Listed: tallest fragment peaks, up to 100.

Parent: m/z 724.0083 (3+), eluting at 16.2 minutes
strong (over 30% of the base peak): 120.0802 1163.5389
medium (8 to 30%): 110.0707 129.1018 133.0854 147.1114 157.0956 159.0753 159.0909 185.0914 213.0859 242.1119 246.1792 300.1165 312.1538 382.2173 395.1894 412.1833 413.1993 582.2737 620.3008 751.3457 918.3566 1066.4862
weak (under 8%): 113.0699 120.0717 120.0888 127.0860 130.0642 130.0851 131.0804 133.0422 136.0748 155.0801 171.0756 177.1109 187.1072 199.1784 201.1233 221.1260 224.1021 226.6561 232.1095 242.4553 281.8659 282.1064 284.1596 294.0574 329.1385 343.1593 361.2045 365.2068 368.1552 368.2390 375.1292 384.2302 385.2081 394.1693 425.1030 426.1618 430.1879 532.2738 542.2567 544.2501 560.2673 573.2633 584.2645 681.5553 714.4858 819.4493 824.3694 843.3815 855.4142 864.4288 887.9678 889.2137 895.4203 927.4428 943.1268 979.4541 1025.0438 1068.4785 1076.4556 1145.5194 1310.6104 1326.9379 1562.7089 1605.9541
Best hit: GTTTSPDVTFPSDLMC[Carbamidomethyl]VDVK
Posterior probability: 99%
Mods: carbamidomethylation on C16
Calculated mass: 2168.9970 Da
Protein match: Kallikrein-7 (KLK7, P49862)
Neutral mass: 2169.003 Da
Order not fixed by the main ion series: G1-T2, T3-T9, C16-V17
Ion assignments:
* 120.08 = F immonium
* 1163.54 = y10
* 582.27 = y10 2+
* 1066.49 = y9
* 246.18 = y2
* 185.09 = internal SP
* 129.10 = y1-H2O
* 751.35 = y6
* 300.12 = internal SPD
* 413.20 = internal PDVT
* 213.09 = internal PD
* 620.30 = y5
* 312.15 = internal PDV
* 242.11 = b3-H2O
* 159.08 = b2
* 147.11 = y1
* 157.10 = internal SP-CO
* 282.11 = internal SPD-H2O
* 864.43 = y7
* 1145.52 = y10-H2O
* 430.19 = b5-H2O
* 979.45 = y8
* 361.20 = y3
* 131.08 = a2
* 133.04 = C(cam) immonium
* 573.26 = y10-H2O 2+
* 560.27 = internal PDVTF
* 343.16 = b4-H2O
* 130.09 = y1-NH3
* 375.13 = internal C[Carbamidomethyl]VD
* 201.12 = internal VT
* 1310.61 = y11

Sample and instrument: In terms of species, the sample is from Homo sapiens. The method of fragmentation was HCD.